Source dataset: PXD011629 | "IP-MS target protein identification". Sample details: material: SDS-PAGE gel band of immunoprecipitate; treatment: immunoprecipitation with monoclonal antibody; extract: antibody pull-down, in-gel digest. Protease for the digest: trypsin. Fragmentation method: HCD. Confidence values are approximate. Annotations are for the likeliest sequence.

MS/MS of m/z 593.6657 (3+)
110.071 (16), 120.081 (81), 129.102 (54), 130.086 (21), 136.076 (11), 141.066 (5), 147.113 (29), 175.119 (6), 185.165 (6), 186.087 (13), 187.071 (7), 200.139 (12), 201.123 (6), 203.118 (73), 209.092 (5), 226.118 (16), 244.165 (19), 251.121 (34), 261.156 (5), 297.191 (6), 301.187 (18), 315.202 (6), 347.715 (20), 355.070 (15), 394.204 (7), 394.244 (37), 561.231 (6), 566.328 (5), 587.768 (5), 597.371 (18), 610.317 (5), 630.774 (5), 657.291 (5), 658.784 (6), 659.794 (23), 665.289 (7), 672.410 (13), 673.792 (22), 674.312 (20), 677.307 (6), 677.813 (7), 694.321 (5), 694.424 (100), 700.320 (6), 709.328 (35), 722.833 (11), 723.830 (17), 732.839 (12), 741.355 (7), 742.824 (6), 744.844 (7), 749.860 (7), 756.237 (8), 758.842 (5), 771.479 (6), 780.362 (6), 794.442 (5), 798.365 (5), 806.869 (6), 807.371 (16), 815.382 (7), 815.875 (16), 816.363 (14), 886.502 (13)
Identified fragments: 129.102 -> y1-H2O, 130.086 -> y1-NH3, 147.113 -> y1, 297.191 -> internal PAK, 301.187 -> y3, 347.715 -> y7++, 394.244 -> internal PPAK, 561.231 -> b5, 597.371 -> y6, 610.317 -> b6-CH4SO, 657.291 -> b6-NH3, 674.312 -> b6, 694.424 -> y7, 794.442 -> b8-CH4SO
Putative peptide: M[Oxidation]ALDNLLANLPPAKPGK - 0.90
Modifications: oxidation on M1; Elemental formula: C79H135N21O23S; Theoretical neutral mass: 1777.9760 Da; Precursor error: -0.4 ppm; Share of listed intensity explained: 34%; Backbone bonds with an ion: 6 of 16; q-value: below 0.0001; Protein match: GTPase-activating protein and VPS9 domain-containing protein 1 (GAPVD1, Q14C86); Protein positions: 435-451; Taxon: Homo sapiens; Neutral mass: 1777.975 Da; Stretches of unproven order: M1-N5, L7-L10, P12-K14, P15-G16